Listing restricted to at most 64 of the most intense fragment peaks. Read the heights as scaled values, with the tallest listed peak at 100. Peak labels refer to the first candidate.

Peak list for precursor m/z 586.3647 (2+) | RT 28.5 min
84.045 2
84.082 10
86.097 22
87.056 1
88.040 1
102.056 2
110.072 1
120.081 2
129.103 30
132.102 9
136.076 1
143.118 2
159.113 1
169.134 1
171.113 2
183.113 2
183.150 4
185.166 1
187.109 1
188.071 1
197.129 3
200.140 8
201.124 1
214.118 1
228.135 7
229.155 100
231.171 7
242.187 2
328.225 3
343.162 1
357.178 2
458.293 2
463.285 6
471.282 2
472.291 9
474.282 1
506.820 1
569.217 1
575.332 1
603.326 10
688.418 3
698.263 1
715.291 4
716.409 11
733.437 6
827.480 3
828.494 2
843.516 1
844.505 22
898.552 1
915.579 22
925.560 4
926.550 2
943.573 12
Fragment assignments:
* 132.102 = y1
* 229.155 = y2
* 328.225 = y3
* 474.282 = b4
* 603.326 = b5
* 716.409 = b6
* 844.505 = b7
* 943.573 = b8
* 472.291 = b8 2+
* 827.480 = b7-NH3
* 925.560 = b8-H2O
* 926.550 = b8-NH3
* 463.285 = b8-H2O 2+
* 575.332 = a5
* 688.418 = a6
* 915.579 = a8
* 143.118 = internal GL-CO
* 169.134 = internal VP-CO
* 171.113 = internal GL
* 197.129 = internal VP
* 242.187 = internal LK
* 84.045 = Imm-E-H2O
* 84.082 = Imm-K-NH3
* 86.097 = Imm-L/I
* 102.056 = Imm-E
* 120.081 = Imm-F
Suggested sequence: RFGLELKVPL (confidence 99%)
Monoisotopic mass: 1170.7125 Da
Explained intensity: 74%
Bonds covered: 6 of 9
Protein: Putative Outer membrane efflux protein (NITMOv2_4293, A0A0K2GI97)
Organism: Nitrospira moscoviensis
Order not fixed by the main ion series: R1-L4

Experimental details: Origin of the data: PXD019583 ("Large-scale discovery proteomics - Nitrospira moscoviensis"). The sample was obtained from Nitrospira moscoviensis. Experimental condition: strain: M-1; genome: NZ_CP011801.1; material: cells; medium: NOB mineral salts medium with nitrite; setting: membrane bioreactor, steady state; extract: membrane protein fraction (DDM solubilised). Digestion: chymotrypsin. Spectra from Q Exactive.